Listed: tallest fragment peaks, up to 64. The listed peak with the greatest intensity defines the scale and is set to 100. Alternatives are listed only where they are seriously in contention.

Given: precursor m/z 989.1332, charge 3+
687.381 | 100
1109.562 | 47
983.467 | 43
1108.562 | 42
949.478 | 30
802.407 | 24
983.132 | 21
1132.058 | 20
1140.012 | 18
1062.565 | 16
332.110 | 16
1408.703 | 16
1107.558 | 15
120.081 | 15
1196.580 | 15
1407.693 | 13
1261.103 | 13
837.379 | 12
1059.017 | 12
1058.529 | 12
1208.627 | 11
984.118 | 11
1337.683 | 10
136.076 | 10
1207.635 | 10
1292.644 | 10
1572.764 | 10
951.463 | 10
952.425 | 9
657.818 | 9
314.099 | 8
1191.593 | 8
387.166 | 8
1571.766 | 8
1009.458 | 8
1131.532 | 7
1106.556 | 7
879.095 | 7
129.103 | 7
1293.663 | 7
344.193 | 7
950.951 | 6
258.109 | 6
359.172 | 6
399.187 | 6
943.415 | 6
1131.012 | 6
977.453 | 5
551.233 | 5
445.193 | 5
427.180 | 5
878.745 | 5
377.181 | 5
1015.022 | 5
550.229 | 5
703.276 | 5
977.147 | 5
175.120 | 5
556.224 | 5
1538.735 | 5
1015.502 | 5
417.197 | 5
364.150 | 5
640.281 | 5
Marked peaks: none made
Peptide: unknown
Observed mass: 2964.378 Da

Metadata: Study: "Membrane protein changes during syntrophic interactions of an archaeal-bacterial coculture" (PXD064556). Species listed for the study: Nitratidesulfovibrio vulgaris str. Hildenborough and Methanococcus maripaludis S2. Conditions of this sample: treatment: monoculture; material: whole cells; medium: CCMA medium, anaerobic, 37 °C; time: stationary phase. The peptides result from digestion with trypsin. Acquisition: HCD on Orbitrap Exploris 480.